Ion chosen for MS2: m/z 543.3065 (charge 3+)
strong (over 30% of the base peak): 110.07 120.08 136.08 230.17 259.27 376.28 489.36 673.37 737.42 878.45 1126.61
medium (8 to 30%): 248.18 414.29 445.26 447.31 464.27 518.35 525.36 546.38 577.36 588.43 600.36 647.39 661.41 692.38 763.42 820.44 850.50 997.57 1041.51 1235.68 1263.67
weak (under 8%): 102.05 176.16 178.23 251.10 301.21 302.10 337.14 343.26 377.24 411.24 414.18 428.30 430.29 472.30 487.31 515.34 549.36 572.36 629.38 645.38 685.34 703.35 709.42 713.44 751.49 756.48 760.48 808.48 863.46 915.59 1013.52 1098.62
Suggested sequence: (+229.16)-SGAVEFFDGLK(+229.16)
Conf.: 0.99
Could also be: none
PTMs: a TMT 6/10/11-plex tag on the N-terminus and a TMT 6/10/11-plex tag on K11 | Formula: C70[13C]8H120N14[15N]2O21 | Precursor error: -2.8 ppm | Share of listed intensity explained: 32% | Backbone bonds with an ion: 7 of 10 | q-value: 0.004 | Protein: Putative ATP-dependent helicase/translocase YwqA (ywqA, P94593) | Protein positions: 221-231 | Protein's organism: Bacillus subtilis | Observed mass: 1626.898 Da | Order not shown by the fragments: S1-A3, V4-E5
Ion assignments:
* 376.28 = y1 +K(+229.16)
* 489.36 = y2 +L
* 546.38 = y3 +G
* 661.41 = y4 +D
* 808.48 = y5 +F
* 445.26 = b3 +(+229.16)-SGA
* 673.37 = b5 +VE
* 820.44 = b6 +F
* 645.38 = a5
* 102.05 = immonium E
* 120.08 = immonium F
* 230.17 = intact tag

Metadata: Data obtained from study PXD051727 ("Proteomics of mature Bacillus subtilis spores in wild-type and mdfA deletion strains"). The sample comes from Bacillus subtilis PY79. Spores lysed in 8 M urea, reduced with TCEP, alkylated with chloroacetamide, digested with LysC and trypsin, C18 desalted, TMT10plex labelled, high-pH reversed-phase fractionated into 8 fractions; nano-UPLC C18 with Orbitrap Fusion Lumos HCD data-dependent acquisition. The sample: strain: PY79; material: mature spores; extract: high pH reversed-phase peptide fraction; fraction: 5. The proteins had been digested by trypsin.